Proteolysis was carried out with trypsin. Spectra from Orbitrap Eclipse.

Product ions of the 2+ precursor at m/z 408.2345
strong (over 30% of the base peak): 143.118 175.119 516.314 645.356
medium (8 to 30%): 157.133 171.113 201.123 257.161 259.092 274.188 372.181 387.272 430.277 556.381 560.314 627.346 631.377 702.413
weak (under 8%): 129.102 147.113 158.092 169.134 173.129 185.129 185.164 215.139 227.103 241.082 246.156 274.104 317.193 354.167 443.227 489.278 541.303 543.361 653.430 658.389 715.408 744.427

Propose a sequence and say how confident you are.
AVEEIVR [98%]

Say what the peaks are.
a2 (143.118), y1-NH3 (158.092), b2 (171.113), y1 (175.119), internal EE-H2O (241.082), y2-NH3 (257.161), internal EE (259.092), y2 (274.188), y3 (387.272), y4 (516.314), y5-H2O (627.346), y5 (645.356), y6 (744.427)

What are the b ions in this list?
b2.

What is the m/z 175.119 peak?
m/z 175.119, ion y1, the last residue (R), charge 1+.